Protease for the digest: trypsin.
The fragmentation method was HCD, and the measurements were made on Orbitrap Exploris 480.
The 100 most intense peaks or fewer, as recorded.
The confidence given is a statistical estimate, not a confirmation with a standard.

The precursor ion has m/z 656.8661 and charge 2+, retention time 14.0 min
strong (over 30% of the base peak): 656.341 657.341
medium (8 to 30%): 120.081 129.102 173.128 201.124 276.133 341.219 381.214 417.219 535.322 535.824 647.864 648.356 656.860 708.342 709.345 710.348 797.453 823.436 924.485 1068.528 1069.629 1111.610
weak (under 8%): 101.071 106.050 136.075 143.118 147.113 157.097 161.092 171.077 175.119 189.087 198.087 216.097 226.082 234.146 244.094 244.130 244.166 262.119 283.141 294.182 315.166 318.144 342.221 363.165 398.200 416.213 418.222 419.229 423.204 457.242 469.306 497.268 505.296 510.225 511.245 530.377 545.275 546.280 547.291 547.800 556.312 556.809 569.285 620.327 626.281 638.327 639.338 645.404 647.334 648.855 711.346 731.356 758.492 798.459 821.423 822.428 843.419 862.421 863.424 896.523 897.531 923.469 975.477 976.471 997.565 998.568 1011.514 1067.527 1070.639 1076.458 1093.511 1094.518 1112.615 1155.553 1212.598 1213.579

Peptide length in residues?
11 residues long.

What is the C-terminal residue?
R, arginine.

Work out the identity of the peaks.
175.119 (y1 +R), 530.377 (y4 +KVK), 645.404 (y5 +D), 758.492 (y6 +I), 1069.629 (y9 +PDV), 535.322 (y9++), 244.094 (b2 +QD), 226.082 (b2-H2O), 101.071 (a1), 216.097 (a2), 647.864 (precursor-H2O++), 648.356 (precursor-NH3++), 656.860 (precursor++), 535.824 (y9++ 13C), 648.855 (precursor-NH3++ 13C), 1070.639 (y9 13C)

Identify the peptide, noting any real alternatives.
QDPDVIDKVKR [0.98]
Likely interfering peptide: SINTVDNVKPPK, charge 2, m/z 656.37; its peaks: 147.113 (y1), 201.124 (b2), 244.166 (y2), 315.166 (b3), 341.219 (y3), 416.213 (b4), 797.453 (y7), 843.419 (b8), 896.523 (y8), 997.565 (y9), 1111.610 (y10)